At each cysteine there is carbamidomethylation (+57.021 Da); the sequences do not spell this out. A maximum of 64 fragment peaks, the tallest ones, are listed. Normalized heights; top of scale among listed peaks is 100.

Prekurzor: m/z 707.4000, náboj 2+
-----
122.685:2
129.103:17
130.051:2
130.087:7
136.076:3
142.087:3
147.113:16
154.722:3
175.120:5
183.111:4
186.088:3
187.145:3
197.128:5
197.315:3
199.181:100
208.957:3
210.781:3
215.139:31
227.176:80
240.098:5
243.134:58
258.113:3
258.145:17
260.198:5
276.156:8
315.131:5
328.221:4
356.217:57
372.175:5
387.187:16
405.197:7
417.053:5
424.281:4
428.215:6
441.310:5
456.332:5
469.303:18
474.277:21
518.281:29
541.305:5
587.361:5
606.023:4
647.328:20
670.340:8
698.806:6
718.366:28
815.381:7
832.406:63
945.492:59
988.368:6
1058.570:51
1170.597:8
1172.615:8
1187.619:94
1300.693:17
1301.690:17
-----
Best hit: ILELLNAELEEK
Conf.: 99%
Lower-ranked matches: n/a
Formula: C63H108N14O22
Calculated monoisotopic mass: 1412.7763 Da
Share of listed intensity explained: 87%
Protein: Coiled-coil domain-containing protein 89 (CCDC89, Q8N998)
Species: Homo sapiens
Precursor neutral mass: 1412.785 Da
Order taken from the database: none
Fragment ions: 129.103 = y1-18 | 130.087 = y1-17 | 147.113 = y1 | 186.088 = int NA | 199.181 = a2 | 215.139 = int LE-28 | 227.176 = b2 | 243.134 = int LE | 258.145 = y2-18 | 276.156 = y2 | 315.131 = int NAE | 328.221 = a3 | 356.217 = b3 | 372.175 = int ELE | 387.187 = y3-18 | 405.197 = y3 | 428.215 = int LNAE | 441.310 = a4 | 469.303 = b4 | 518.281 = y4 | 647.328 = y5 | 718.366 = y6 | 815.381 = y7-17 | 832.406 = y7 | 945.492 = y8 | 1058.570 = y9 | 1170.597 = y10-17 | 1187.619 = y10 | 1300.693 = y11 | 1301.690 = y11 iso1

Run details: This sample is of Homo sapiens origin. Fragmentation was done with HCD.